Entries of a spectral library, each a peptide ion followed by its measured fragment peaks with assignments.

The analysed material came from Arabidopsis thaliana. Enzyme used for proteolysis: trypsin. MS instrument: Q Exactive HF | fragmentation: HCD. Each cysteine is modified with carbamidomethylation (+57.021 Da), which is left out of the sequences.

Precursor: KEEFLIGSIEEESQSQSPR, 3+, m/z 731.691
102.055 = 21 <imm(E)>
110.071 = 48
120.081 = 63 <imm(F)>
129.102 = 81
136.076 = 100
147.113 = 53
161.944 = 11
172.060 = 12
175.119 = 16 <y1+>
185.165 = 21
187.072 = 13
200.139 = 15
204.134 = 23
210.026 = 21
212.101 = 13
214.116 = 17
215.138 = 61
228.134 = 19
240.134 = 18 <b2-H2O+>
241.079 = 13
243.135 = 65
251.605 = 11
258.144 = 29 <b2+>
259.092 = 19
272.172 = 46 <y2+>
288.201 = 13
302.094 = 100
305.072 = 12
334.950 = 12
358.160 = 12
359.203 = 58 <y3+>
364.233 = 15
367.199 = 21
387.190 = 14 <b3+>
487.253 = 18 <y4+>
516.224 = 19
557.270 = 14 <y5-NH3+>
574.300 = 86 <y5+>
618.250 = 23
630.299 = 19
647.342 = 23 <b5+>
676.346 = 15
685.327 = 16 <y6-NH3+>
702.350 = 22 <y6+>
729.394 = 14
760.420 = 55 <b6+>
763.376 = 20
789.386 = 70 <y7+>
801.366 = 24
828.448 = 20
886.462 = 23 <b8-H2O+>
904.475 = 30 <b8+>
918.424 = 27 <y8+>
922.458 = 26
962.406 = 23
993.496 = 24
1017.569 = 17 <b9+>
1047.473 = 23 <y9+>
1121.537 = 17
Chance of being right: 99%

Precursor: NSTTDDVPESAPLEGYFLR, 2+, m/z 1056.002
153.182 = 4
153.293 = 2
175.119 = 3 <y1+>
185.092 = 2
202.082 = 5 <b2+>
285.119 = 5 <b3-H2O+>
288.203 = 2 <y2+>
302.094 = 2
303.130 = 2 <b3+>
329.146 = 2
332.109 = 4 <internal-TDD>
368.157 = 2
369.142 = 2
385.172 = 2 <internal-PESA>
386.167 = 6 <b4-H2O+>
403.182 = 2
404.178 = 2 <b4+>
405.162 = 2 <internal-STTD>
415.145 = 3
431.178 = 2 <internal-TDDV>
433.157 = 6 <internal-TTDD>
435.272 = 3 <y3+>
484.170 = 3
501.195 = 2 <b5-H2O+>
502.177 = 3 <b5-NH3+>
514.214 = 2
519.205 = 3 <b5+>
520.190 = 2
532.225 = 2
580.202 = 2
581.189 = 2
583.235 = 2
598.211 = 5
599.197 = 3
601.248 = 2
616.224 = 6 <b6-H2O+>
617.209 = 4 <b6-NH3+>
619.259 = 2
634.231 = 14 <b6+>
655.355 = 7 <y5+>
669.284 = 2
670.274 = 2
679.272 = 2
680.254 = 4
687.294 = 2
688.284 = 3
689.853 = 4 <y12++>
697.278 = 9
698.268 = 7
705.303 = 4 <a7+>
715.290 = 9 <b7-H2O+>
716.278 = 8 <b7-NH3+>
733.300 = 11 <b7+>
734.294 = 2
784.403 = 2 <y6+>
994.536 = 24 <y8+>
1065.575 = 6 <y9+>
1152.604 = 7 <y10+>
1281.635 = 3
1361.685 = 2 <y12-NH3+>
1378.702 = 100 <y12+>
1477.768 = 4 <y13+>
1592.765 = 2
1707.829 = 3 <y15+>
Chance of being right: 99%

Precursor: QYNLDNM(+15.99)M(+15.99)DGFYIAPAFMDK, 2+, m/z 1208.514
129.102 = 6 <y1-H2O+>
136.076 = 4 <imm(Y)>
136.792 = 4
147.112 = 15 <y1+>
159.091 = 5
169.098 = 3 <internal-AP>
171.699 = 4
175.119 = 4
204.994 = 4
244.166 = 19
247.109 = 5
262.140 = 6 <y2+>
292.128 = 9 <b2+>
301.964 = 43
316.164 = 4 <internal-PAF>
389.148 = 8 <b3-NH3+>
393.180 = 16 <y3+>
406.177 = 7 <b3+>
458.245 = 6
540.248 = 17 <y4+>
543.257 = 7
708.339 = 100 <y6+>
724.329 = 9
754.745 = 5
779.375 = 55 <y7+>
795.370 = 5
878.338 = 8 <b7-NH3+>
892.465 = 7 <y8+>
1055.535 = 5 <y9+>
1056.531 = 5 <y9+ isotope>
1259.612 = 5 <y11+>
1344.492 = 5 <b11-NH3+>
2267.552 = 5
Chance of being right: 99%

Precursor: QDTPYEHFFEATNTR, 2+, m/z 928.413
102.208 = 4
102.263 = 2
110.072 = 3 <imm(H)>
129.102 = 4
136.076 = 2 <imm(Y)>
159.092 = 3
175.119 = 5 <y1+>
187.071 = 2
208.671 = 3
226.082 = 3 <b2-H2O+>
233.128 = 3 <internal-PY-CO>
244.093 = 9 <b2+>
261.124 = 2 <internal-PY>
276.167 = 7 <y2+>
327.130 = 5 <b3-H2O+>
328.113 = 3 <b3-NH3+>
345.140 = 8 <b3+>
390.165 = 7 <internal-PYE>
390.212 = 3 <y3+>
405.209 = 4
417.123 = 3
425.168 = 3 <b4-NH3+>
491.269 = 4
504.279 = 2
530.173 = 2
560.236 = 2
561.771 = 6 <y9++>
562.293 = 15 <y5+>
588.227 = 3 <b5-NH3+>
605.336 = 2
626.285 = 3 <y10++>
674.293 = 2 <internal-PYEHF>
691.337 = 9 <y6+>
707.818 = 3 <y11++>
716.288 = 4 <b6-H2O+>
719.369 = 2
734.301 = 2 <b6+>
747.341 = 3 <y12-H2O++>
756.350 = 34 <y12++>
784.865 = 2
797.869 = 6 <y13-H2O++>
806.874 = 37 <y13++>
815.865 = 3
820.418 = 2
838.405 = 19 <y7+>
854.335 = 6 <b7-NH3+>
871.358 = 4 <b7+>
897.893 = 3
910.412 = 4
910.900 = 11
919.414 = 39 <precursor-H2O++>
919.906 = 100 <precursor-NH3++>
934.451 = 2
985.474 = 20 <y8+>
991.480 = 5
1001.391 = 3 <b8-NH3+>
1018.425 = 2 <b8+>
1105.530 = 4
1122.533 = 21 <y9+>
1175.562 = 3
1192.555 = 6
1251.574 = 7 <y10+>
1414.644 = 4 <y11+>
1511.692 = 10 <y12+>
Chance of being right: 99%